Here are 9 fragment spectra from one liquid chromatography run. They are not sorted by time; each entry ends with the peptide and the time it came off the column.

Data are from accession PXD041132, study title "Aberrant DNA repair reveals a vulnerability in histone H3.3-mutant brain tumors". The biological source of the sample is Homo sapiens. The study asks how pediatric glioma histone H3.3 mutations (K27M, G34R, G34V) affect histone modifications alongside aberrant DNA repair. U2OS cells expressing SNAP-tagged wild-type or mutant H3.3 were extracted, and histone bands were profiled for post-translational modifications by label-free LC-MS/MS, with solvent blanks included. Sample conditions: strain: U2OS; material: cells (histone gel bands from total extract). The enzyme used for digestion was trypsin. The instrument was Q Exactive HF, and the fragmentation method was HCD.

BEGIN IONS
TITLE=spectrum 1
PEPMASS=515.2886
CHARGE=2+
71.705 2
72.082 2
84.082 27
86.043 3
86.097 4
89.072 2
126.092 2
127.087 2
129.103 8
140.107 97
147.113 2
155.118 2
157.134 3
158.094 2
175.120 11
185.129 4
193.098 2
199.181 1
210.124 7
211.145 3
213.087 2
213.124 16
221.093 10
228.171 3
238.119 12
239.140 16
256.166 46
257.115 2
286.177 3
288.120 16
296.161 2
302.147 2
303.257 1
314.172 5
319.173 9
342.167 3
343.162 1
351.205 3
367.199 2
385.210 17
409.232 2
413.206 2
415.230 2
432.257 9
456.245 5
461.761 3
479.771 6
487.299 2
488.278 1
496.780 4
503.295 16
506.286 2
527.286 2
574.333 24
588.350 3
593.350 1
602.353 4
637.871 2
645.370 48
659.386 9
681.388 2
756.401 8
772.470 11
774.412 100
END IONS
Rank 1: AK[Propionyl]EAAALGSR
P(correct): 0.90
Annotated peaks: imm(L/I) = 86.097, int(AL-CO) = 157.134, y1-NH3 = 158.094, y1 = 175.120, int(AL) = 185.129, a2 = 228.171, b2-NH3 = 239.140, b2 = 256.166, int(K[Propionyl]E-CO) = 286.177, int(K[Propionyl]E-H2O) = 296.161, y3-NH3 = 302.147, int(K[Propionyl]E) = 314.172, y3 = 319.173, int(EAAA) = 343.162, b3-H2O = 367.199, b3 = 385.210, y4-NH3 = 415.230, y4 = 432.257, b4 = 456.245, y9++ = 479.771, y5 = 503.295, precursor-H2O++ = 506.286, b5 = 527.286, y6 = 574.333, y7 = 645.370, y8-H2O = 756.401, y8 = 774.412
tR = 35.9 min

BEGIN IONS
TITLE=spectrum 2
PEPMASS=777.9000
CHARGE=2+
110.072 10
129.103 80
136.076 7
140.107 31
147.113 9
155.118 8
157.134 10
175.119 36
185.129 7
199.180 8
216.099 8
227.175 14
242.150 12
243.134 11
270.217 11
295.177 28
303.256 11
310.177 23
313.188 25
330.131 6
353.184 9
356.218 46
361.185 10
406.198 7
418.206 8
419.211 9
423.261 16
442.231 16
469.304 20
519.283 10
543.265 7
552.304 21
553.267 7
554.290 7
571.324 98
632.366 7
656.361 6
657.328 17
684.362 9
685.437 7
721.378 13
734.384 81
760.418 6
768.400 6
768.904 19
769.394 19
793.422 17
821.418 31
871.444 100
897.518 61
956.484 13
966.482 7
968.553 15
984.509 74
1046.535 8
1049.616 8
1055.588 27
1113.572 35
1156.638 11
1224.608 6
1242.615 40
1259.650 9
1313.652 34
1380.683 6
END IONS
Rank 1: GK[Propionyl]AEELHYPLGER
P(correct): 0.90
Annotated peaks: imm(H) = 110.072, imm(Y) = 136.076, y1 = 175.119, b2 = 242.150, int(EL) = 243.134, b3-H2O = 295.177, b3 = 313.188, int(AEE) = 330.131, y3 = 361.185, b4 = 442.231, b5-H2O = 553.267, y5-NH3 = 554.290, y5 = 571.324, a6 = 656.361, y11++ = 657.328, b6 = 684.362, y6 = 734.384, precursor-NH3++ = 769.394, a7 = 793.422, b7 = 821.418, y7 = 871.444, y9 = 1113.572, y10-H2O = 1224.608, y10 = 1242.615, y11 = 1313.652, b12 = 1380.683
tR = 46.8 min

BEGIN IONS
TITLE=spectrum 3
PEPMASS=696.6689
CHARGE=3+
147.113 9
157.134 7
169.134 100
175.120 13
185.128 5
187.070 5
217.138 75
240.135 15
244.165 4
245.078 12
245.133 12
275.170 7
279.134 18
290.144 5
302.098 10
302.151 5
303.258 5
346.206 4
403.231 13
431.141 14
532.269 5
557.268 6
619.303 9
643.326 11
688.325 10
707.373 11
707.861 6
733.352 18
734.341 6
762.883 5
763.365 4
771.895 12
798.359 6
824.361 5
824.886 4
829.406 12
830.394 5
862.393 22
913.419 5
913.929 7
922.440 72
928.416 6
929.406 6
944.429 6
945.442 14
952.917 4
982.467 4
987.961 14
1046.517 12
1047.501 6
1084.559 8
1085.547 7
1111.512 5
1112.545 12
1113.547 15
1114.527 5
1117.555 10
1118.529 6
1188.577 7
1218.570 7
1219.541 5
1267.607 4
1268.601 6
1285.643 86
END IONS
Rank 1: LMGEDEKPAAK[Propionyl]ENSEGAGAK
P(correct): 0.90
Annotated peaks: y1 = 147.113, int(GE) = 187.070, a2 = 217.138, int(PAA) = 240.135, int(ED) = 245.078, b2 = 245.133, y3 = 275.170, int(GED) = 302.098, b3 = 302.151, y4 = 346.206, y5 = 403.231, int(GEDE) = 431.141, y6 = 532.269, y7 = 619.303, y13++ = 643.326, y14++ = 707.373, y8 = 733.352, y15-H2O++ = 762.883, y15++ = 771.895, y16++ = 829.406, y9 = 862.393, y18-NH3++ = 913.929, y18++ = 922.440, y19++ = 987.961, y10 = 1046.517, y11 = 1117.555, y12 = 1188.577, y13-NH3 = 1268.601, y13 = 1285.643
tR = 37.6 min

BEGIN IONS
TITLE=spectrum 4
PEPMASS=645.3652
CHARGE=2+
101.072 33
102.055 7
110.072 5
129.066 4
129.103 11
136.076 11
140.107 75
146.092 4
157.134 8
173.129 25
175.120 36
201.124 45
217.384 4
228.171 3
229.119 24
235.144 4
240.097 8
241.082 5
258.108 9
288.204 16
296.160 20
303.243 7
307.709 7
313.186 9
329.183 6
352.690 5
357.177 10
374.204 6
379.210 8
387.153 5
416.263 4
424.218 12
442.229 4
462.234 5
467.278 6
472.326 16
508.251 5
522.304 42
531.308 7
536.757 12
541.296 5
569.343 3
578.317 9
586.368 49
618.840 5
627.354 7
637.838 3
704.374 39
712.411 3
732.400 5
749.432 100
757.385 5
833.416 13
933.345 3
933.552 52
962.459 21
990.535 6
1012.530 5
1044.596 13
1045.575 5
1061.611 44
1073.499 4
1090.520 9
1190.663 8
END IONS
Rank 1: VEQK[Propionyl]YNK[Propionyl]LR
P(correct): 0.90
Annotated peaks: imm(Q) = 101.072, imm(E) = 102.055, imm(Y) = 136.076, y1 = 175.120, a2 = 201.124, b2 = 229.119, int(EQ-H2O) = 240.097, int(EQ) = 258.108, y2 = 288.204, int(QK[Propionyl]) = 313.186, a3 = 329.183, b3 = 357.177, int(EQK[Propionyl]-H2O) = 424.218, int(EQK[Propionyl]) = 442.229, int(K[Propionyl]YN) = 462.234, y6++ = 467.278, y3 = 472.326, y7++ = 531.308, b4 = 541.296, y4-NH3 = 569.343, y4 = 586.368, y5-NH3 = 732.400, y5 = 749.432, y6 = 933.552, y7-NH3 = 1044.596, y7 = 1061.611, y8 = 1190.663
tR = 45.6 min

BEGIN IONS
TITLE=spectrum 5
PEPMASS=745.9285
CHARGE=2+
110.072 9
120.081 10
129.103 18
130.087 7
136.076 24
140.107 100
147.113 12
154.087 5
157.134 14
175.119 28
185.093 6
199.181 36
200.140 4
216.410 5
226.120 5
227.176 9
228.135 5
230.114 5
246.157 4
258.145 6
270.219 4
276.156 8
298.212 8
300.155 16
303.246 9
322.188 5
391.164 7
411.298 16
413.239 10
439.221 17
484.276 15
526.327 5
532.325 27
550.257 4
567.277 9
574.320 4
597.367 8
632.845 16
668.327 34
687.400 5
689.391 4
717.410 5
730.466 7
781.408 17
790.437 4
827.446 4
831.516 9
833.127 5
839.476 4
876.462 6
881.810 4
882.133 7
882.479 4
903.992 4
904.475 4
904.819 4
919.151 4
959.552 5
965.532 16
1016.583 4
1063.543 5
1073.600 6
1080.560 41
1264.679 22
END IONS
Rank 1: LLK[Propionyl]DK[Propionyl]ITQYEK
P(correct): 0.90
Annotated peaks: y1-H2O = 129.103, y1-NH3 = 130.087, imm(Y) = 136.076, y1 = 147.113, a2 = 199.181, b2 = 227.176, int(TQ) = 230.114, y2-H2O = 258.145, int(LK[Propionyl]-CO) = 270.219, y2 = 276.156, int(LK[Propionyl]) = 298.212, int(K[Propionyl]D) = 300.155, b3 = 411.298, int(LK[Propionyl]D) = 413.239, y3 = 439.221, int(K[Propionyl]DK[Propionyl]) = 484.276, b4 = 526.327, y4-NH3 = 550.257, y4 = 567.277, y9++ = 632.845, y5 = 668.327, y10++ = 689.391, y6 = 781.408, y7 = 965.532, y8-NH3 = 1063.543, y8 = 1080.560, y9 = 1264.679
tR = 57.1 min

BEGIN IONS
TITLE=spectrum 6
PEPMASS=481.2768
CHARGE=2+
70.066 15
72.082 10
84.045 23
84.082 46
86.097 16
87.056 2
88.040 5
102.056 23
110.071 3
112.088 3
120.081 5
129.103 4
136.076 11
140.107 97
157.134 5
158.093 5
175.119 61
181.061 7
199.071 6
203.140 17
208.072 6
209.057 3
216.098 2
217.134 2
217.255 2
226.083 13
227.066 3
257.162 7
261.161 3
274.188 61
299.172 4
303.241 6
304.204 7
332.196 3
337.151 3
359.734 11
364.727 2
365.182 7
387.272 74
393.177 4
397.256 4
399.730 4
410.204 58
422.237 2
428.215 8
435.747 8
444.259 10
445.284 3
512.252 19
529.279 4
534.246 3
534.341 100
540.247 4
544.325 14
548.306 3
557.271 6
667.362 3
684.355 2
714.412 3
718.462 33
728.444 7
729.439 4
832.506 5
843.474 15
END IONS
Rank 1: ENK[Propionyl]FIVR
P(correct): 0.90
Annotated peaks: imm(V) = 72.082, imm(E-H2O) = 84.045, imm(L/I) = 86.097, imm(N) = 87.056, a1 = 102.056, imm(R-NH3) = 112.088, imm(F) = 120.081, y1-NH3 = 158.093, y1 = 175.119, a2 = 216.098, b2-H2O = 226.083, b2-NH3 = 227.066, y2-NH3 = 257.162, int(FI) = 261.161, y2 = 274.188, int(NK[Propionyl]) = 299.172, int(K[Propionyl]F-CO) = 304.204, int(K[Propionyl]F) = 332.196, y5++ = 359.734, y3 = 387.272, b3-H2O = 410.204, b3 = 428.215, int(K[Propionyl]FI) = 445.284, y4 = 534.341, b4-H2O = 557.271, y5 = 718.462, y6 = 832.506
tR = 47.3 min

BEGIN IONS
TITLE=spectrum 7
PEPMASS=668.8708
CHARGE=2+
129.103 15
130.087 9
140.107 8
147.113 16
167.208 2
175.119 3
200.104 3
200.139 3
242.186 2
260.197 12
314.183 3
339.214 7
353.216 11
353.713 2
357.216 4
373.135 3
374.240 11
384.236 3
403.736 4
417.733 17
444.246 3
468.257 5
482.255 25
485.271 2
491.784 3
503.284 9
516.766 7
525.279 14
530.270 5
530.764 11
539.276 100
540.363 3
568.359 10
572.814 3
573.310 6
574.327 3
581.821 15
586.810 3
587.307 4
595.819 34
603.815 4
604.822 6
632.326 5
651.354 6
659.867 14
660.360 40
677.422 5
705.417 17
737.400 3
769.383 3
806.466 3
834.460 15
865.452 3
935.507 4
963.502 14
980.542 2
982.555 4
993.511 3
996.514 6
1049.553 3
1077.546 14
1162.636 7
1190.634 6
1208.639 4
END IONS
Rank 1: RLNK[Propionyl]HEENLK
P(correct): 0.90
Annotated peaks: y1-H2O = 129.103, y1-NH3 = 130.087, y1 = 147.113, y2-H2O = 242.186, y2 = 260.197, b5++ = 353.216, y3-NH3 = 357.216, int(EEN) = 373.135, y3 = 374.240, b3 = 384.236, b6++ = 417.733, y7-H2O++ = 468.257, b7++ = 482.255, y4-H2O = 485.271, y4 = 503.284, y8-H2O++ = 525.279, b8-H2O++ = 530.270, b8-NH3++ = 530.764, b8++ = 539.276, a4 = 540.363, b4 = 568.359, y9-H2O++ = 581.821, b9-H2O++ = 586.810, b9-NH3++ = 587.307, b9++ = 595.819, y5 = 632.326, precursor-H2O++ = 659.867, precursor-NH3++ = 660.360, a5 = 677.422, b5 = 705.417, y6 = 769.383, a6 = 806.466, b6 = 834.460, a7 = 935.507, b7 = 963.502, a8 = 1049.553, b8 = 1077.546, a9 = 1162.636, b9 = 1190.634
tR = 33.9 min

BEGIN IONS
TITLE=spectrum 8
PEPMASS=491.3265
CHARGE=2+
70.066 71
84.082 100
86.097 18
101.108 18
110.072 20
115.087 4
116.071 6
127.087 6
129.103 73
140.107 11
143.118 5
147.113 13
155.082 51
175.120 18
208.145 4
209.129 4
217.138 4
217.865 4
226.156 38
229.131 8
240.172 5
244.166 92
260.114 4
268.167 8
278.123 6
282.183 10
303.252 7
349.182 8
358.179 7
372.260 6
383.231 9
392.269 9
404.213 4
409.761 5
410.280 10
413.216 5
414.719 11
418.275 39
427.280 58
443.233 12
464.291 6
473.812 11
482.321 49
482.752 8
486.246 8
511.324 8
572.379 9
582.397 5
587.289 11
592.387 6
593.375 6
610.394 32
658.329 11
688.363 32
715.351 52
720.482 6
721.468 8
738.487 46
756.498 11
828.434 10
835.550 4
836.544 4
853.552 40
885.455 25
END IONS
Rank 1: KPK[Propionyl]TVKPK
P(correct): 0.90
Annotated peaks: imm(P) = 70.066, imm(K-NH3) = 84.082, a1 = 101.108, y1-H2O = 129.103, y1 = 147.113, b2-H2O = 208.145, b2-NH3 = 209.129, b2 = 226.156, y2 = 244.166, int(PK[Propionyl]) = 282.183, y3 = 372.260, int(PK[Propionyl]T) = 383.231, b3-H2O = 392.269, b7-NH3++ = 409.761, b3 = 410.280, b7++ = 418.275, y7++ = 427.280, precursor-H2O++ = 482.321, b4 = 511.324, y5 = 572.379, a5 = 582.397, b5-H2O = 592.387, b5 = 610.394, b6-H2O = 720.482, b6-NH3 = 721.468, b6 = 738.487, y6 = 756.498, b7 = 835.550, y7 = 853.552
tR = 26.3 min

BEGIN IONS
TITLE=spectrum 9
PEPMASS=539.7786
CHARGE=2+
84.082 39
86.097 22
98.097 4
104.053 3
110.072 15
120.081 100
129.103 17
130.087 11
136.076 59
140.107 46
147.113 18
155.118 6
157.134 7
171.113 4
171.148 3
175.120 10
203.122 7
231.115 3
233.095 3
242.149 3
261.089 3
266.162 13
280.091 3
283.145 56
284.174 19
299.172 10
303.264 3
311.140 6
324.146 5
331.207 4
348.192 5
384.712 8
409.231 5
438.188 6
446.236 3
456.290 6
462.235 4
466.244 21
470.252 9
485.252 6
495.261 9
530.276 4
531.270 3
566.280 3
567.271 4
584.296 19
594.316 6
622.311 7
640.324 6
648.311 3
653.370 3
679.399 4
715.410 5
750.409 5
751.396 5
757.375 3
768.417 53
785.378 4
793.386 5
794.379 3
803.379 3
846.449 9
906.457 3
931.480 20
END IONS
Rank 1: FYK[Propionyl]NWHK
P(correct): 0.90
Annotated peaks: imm(K-NH3) = 84.082, imm(H) = 110.072, imm(F) = 120.081, y1-H2O = 129.103, y1-NH3 = 130.087, imm(Y) = 136.076, y1 = 147.113, y2-H2O = 266.162, a2 = 283.145, y2 = 284.174, int(K[Propionyl]N) = 299.172, b2 = 311.140, int(WH) = 324.146, int(YK[Propionyl]) = 348.192, y5++ = 384.712, int(NWH) = 438.188, int(YK[Propionyl]N) = 462.235, y6++ = 466.244, y3 = 470.252, int(K[Propionyl]NW) = 485.252, b3 = 495.261, precursor-NH3++ = 531.270, y4-H2O = 566.280, y4-NH3 = 567.271, y4 = 584.296, int(K[Propionyl]NWH) = 622.311, int(YK[Propionyl]NW) = 648.311, y5-NH3 = 751.396, y5 = 768.417, y6 = 931.480
tR = 42.9 min